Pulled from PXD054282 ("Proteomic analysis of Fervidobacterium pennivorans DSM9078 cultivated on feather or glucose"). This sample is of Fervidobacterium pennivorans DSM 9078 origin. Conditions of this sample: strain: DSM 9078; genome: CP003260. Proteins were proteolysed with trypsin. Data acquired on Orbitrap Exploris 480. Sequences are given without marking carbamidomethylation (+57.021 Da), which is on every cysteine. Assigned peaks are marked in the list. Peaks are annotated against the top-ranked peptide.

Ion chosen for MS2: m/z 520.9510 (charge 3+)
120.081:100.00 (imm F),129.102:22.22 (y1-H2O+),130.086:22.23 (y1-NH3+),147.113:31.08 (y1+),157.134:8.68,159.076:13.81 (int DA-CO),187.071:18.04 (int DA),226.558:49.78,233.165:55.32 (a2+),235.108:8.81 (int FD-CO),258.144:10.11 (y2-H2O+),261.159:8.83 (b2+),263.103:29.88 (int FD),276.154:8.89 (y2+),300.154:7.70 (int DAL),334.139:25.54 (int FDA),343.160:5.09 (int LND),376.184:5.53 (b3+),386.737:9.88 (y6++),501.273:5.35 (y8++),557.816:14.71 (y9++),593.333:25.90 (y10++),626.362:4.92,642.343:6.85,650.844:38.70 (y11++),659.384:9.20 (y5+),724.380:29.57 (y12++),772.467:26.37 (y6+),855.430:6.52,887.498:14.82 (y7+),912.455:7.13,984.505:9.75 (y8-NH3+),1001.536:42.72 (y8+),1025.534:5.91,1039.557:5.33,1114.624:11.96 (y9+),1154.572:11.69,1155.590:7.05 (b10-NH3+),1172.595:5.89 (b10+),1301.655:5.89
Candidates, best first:
* IFDALNDIRNLEK 0.99
Modifications: none | Formula: C69H113N19O22 | Calculated mass: 1559.8308 Da | Cleavages seen: 11 of 12 | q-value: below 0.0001 | Source protein: Pyruvate/oxaloacetate carboxyltransferase (Ferpe_2028, H9UEY2) | Residues: 116-128 | Species: Fervidobacterium pennivorans